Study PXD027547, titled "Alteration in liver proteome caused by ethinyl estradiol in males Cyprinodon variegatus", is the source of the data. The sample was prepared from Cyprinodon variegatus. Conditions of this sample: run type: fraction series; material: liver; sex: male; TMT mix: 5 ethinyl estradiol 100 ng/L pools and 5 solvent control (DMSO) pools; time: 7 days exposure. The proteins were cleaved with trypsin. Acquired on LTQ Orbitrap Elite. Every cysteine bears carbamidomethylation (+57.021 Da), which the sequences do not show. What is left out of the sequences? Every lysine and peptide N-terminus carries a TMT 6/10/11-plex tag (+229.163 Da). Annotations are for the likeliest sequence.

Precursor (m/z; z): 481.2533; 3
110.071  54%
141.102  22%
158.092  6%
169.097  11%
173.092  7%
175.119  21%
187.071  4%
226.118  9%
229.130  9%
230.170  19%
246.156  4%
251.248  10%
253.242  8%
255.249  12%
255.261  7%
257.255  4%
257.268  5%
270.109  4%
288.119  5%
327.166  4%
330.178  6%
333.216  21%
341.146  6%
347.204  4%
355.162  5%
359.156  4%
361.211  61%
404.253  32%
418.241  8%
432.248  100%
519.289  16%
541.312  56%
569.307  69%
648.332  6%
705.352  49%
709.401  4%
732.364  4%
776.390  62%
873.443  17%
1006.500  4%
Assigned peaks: 110.071 H immonium; 141.102 int. PA-CO; 158.092 y1-NH3; 169.097 int. PA; 173.092 int. TA; 175.119 y1; 187.071 int. GE; 226.118 int. PAG; 229.130 y2-NH3; 230.170 cleaved tag; 246.156 y2; 270.109 int. GET-H2O; 288.119 int. GET; 330.178 y3-NH3; 333.216 a1; 347.204 y3; 355.162 int. PAGE; 359.156 int. AGET; 361.211 b1; 404.253 a2; 418.241 y4; 432.248 b2; 519.289 y5; 541.312 a3; 569.307 b3; 648.332 y6; 705.352 y7; 776.390 y8; 873.443 y9; 1006.500 b8-H2O
Top candidate: MAHPAGETATAR (confidence 0.99)
Modified residues: only the fixed ones
Elemental formula: C57[13C]4H101N18[15N]O19S
Theoretical neutral mass: 1440.7346 Da
Matched intensity: 92%
Cleavages seen: 11 of 11
Observed mass: 1440.738 Da